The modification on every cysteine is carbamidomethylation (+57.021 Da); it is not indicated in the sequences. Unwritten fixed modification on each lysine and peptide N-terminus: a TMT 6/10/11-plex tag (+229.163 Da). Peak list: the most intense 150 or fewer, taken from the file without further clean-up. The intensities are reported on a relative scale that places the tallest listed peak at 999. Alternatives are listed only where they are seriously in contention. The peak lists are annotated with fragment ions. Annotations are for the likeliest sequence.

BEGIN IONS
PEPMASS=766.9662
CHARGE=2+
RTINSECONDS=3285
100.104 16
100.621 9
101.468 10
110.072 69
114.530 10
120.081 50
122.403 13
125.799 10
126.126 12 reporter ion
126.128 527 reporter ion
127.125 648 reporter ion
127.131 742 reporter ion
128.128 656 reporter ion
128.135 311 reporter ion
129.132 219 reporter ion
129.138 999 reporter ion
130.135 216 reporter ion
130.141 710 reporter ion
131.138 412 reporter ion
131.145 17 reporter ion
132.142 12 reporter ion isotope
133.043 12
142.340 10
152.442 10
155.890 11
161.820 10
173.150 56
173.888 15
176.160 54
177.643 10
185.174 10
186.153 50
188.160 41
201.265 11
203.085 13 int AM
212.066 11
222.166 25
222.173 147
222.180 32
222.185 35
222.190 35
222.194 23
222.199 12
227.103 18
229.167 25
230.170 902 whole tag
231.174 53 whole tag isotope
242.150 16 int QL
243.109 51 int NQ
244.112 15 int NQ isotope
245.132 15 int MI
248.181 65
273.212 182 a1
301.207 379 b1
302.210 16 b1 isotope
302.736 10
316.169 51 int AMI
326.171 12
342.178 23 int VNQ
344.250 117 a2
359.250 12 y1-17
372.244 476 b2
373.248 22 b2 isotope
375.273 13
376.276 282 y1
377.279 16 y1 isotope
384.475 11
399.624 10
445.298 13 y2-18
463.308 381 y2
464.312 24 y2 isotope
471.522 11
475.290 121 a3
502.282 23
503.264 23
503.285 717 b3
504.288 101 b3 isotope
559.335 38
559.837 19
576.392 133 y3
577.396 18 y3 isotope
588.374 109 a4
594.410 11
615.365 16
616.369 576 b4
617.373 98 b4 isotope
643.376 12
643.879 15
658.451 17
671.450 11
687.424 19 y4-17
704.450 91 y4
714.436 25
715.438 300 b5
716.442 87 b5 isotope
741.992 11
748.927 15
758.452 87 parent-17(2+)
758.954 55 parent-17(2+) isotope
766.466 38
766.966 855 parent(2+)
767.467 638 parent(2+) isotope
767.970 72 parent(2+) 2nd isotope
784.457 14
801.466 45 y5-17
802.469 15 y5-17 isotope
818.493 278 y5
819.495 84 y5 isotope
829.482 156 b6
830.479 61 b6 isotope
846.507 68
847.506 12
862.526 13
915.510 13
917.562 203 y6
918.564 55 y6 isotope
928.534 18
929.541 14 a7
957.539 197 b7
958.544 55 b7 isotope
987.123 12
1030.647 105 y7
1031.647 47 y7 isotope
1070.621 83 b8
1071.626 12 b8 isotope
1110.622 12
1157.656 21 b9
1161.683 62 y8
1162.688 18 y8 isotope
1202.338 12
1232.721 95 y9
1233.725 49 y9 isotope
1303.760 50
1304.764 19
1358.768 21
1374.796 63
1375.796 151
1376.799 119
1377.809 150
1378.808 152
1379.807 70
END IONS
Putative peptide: AAMIVNQLSK - 0.99
Chemical formula: C62[13C]8H123N15[15N]2O18S
Intensity explained: 87%
Backbone bonds with an ion: 9 of 9
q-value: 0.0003
Protein: Junction plakoglobin (Jup, Q02257)
Protein positions: 162-171
Protein's organism: Mus musculus

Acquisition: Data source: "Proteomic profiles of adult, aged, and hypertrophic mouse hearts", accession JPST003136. Sample from Mus musculus. Sample conditions: strain: C57BL/6J; material: heart left ventricle. Digestion protease: trypsin. Spectra were recorded on Q Exactive using HCD fragmentation.